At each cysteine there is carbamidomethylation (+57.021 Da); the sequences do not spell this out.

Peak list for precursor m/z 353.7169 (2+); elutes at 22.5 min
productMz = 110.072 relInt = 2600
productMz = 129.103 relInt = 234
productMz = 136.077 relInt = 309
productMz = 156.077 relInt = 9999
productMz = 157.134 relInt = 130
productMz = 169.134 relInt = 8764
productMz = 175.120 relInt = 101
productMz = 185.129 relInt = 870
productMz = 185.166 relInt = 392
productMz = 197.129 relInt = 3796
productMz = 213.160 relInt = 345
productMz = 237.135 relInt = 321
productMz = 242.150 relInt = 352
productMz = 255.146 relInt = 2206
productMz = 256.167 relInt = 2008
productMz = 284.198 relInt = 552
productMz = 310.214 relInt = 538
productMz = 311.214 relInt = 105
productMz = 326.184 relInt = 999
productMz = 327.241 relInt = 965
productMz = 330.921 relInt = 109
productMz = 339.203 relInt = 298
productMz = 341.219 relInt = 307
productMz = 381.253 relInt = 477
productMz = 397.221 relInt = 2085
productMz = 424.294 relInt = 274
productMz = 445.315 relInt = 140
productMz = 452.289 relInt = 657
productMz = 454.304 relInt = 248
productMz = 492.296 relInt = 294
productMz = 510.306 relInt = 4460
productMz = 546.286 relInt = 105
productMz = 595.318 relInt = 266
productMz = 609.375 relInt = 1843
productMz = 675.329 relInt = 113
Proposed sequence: PVIAAVH, probability 99%
Modifications: none; Monoisotopic mass: 705.4174 Da; Error: +2.7 ppm; Matched intensity: 92%; Cleavages seen: 6 of 6; Taxon: Homo sapiens
Peaks accounted for:
y1: 156.08
a2: 169.13
y5: 510.31
b2: 197.13
H immonium: 110.07
y2: 255.15
y4: 397.22
internal IAA: 256.17
y6: 609.38
y3: 326.18
internal IA: 185.13
b5: 452.29
internal VIA: 284.20
b3: 310.21
b4: 381.25
internal VI-CO: 185.17
internal AAV: 242.15
internal VI: 213.16
y2-H2O: 237.14
a5: 424.29
internal IA-CO: 157.13

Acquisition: The sample material stems from Homo sapiens. The fragments were produced by HCD.